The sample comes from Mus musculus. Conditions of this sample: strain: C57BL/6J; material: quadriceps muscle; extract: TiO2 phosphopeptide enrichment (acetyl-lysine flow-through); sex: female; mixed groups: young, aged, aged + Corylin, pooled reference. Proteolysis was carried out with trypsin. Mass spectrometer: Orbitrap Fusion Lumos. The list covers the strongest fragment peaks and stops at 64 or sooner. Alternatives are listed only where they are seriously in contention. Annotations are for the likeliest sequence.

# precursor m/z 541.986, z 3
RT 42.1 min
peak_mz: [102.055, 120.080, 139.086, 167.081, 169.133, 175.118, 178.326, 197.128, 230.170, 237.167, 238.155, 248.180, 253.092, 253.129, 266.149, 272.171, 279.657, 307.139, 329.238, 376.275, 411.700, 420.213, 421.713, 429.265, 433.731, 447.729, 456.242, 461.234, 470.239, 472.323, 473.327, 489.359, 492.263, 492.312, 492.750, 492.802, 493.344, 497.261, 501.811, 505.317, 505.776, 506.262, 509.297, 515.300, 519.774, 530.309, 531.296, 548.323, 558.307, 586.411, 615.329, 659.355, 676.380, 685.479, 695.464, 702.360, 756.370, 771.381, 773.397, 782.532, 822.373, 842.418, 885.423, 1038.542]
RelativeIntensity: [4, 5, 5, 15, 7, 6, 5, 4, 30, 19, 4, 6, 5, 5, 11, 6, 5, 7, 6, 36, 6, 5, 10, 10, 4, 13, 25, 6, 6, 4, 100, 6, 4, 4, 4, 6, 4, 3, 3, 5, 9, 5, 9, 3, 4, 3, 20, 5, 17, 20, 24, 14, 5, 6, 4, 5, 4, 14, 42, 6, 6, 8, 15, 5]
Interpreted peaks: 376.28 (y1), 473.33 (y2), 237.17 (y2^2+), 586.41 (y3), 685.48 (y4), 782.53 (y5), 329.24 (b1), 531.30 (b3), 659.36 (b4), 773.40 (b5), 842.42 (b6), 1038.54 (b8), 756.37 (b5-NH3), 139.09 (int(S[-18.0106]P-CO)), 167.08 (int(S[-18.0106]P)), 169.13 (int(PV-CO)), 197.13 (int(PV)), 266.15 (int(S[-18.0106]PV)), 230.17 (intact tag)
Call: [+229.1629]-VSDQNS[-18.0106]PVLPK[+229.1629], good, 90%
PTMs: a TMT 6/10/11-plex tag on the N-terminus, dehydration on S6 and a TMT 6/10/11-plex tag on K11
Calculated monoisotopic mass: 1622.9398 Da
Intensity explained: 53%
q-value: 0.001
Protein match: Ubiquitin carboxyl-terminal hydrolase 24 (Usp24, B1AY13)
Precursor neutral mass: 1622.936 Da